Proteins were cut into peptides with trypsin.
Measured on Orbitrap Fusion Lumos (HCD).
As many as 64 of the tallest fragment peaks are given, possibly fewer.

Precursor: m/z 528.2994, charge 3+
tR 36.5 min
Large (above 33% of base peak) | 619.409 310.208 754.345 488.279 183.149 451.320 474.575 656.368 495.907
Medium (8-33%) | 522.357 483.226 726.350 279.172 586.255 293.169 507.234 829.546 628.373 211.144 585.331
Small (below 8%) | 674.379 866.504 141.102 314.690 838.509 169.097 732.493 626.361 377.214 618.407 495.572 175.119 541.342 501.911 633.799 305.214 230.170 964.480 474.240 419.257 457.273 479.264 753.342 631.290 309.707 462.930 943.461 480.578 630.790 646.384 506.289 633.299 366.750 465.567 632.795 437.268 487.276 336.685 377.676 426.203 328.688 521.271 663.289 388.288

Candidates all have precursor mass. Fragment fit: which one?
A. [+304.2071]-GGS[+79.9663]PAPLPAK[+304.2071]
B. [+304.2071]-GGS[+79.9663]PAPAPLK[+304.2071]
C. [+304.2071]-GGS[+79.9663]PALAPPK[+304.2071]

[+304.2071]-GGS[+79.9663]PAPLPAK[+304.2071] (A).

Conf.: 0.99
Marked peaks: PA-CO internal = 141.102; PA internal = 169.097; PL-CO internal = 183.149; PL internal = 211.144; cleaved tag = 305.214; y3²⁺ = 310.208; y4²⁺ = 366.750; b2 = 419.257; y1 = 451.320; b3-H3PO4 = 488.279; y2 = 522.357; b4-H3PO4 = 585.331; b3 = 586.255; y3 = 619.409; b5-H3PO4 = 656.368; a5 = 726.350; y4 = 732.493; b5 = 754.345; y5 = 829.546; b7-H3PO4 = 866.504; b7 = 964.480